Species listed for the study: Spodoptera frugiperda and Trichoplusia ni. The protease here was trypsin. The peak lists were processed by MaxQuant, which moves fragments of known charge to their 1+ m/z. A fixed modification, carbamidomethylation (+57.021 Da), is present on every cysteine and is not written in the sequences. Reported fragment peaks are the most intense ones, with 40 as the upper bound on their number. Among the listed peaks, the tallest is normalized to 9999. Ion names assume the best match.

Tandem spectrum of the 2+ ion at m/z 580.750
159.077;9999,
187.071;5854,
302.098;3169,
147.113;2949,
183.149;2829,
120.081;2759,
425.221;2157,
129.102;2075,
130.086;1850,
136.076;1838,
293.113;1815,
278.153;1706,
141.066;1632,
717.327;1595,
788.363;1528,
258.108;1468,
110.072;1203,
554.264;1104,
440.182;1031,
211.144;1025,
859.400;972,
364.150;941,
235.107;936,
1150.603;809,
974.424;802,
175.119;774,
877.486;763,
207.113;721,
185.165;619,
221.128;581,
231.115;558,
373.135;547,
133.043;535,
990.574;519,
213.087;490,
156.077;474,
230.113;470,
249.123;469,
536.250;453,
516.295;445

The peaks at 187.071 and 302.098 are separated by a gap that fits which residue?
Delta = 115.027; match: aspartate (D) (residue mass 115.027).

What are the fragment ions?
y1 +K 147.113 | y2 +M 278.153 | y3 +F 425.221 | y4 +E 554.264 | y5 +Y 717.327 | y6 +A 788.363 | y7 +A 859.400 | y8 +D 974.424 | b2 +DA 187.071 | b3 +D 302.098 | b4 +A 373.135 | y1-H2O 129.102 | y1-NH3 130.086 | y4-H2O 536.250 | a2 159.077 | AY-CO internal 207.113 | AY internal 235.107 | ADA internal 258.108 | YE internal 293.113 | AYE internal 364.150 | YEF internal 440.182 | imm(F) 120.081 | imm(Y) 136.076

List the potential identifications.
DADAAYEFMK, high

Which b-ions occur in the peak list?
b2, b3 and b4.

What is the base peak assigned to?
Peak at m/z 159.077, assigned a2: the first 2 residues (DA), charge 1+, minus CO.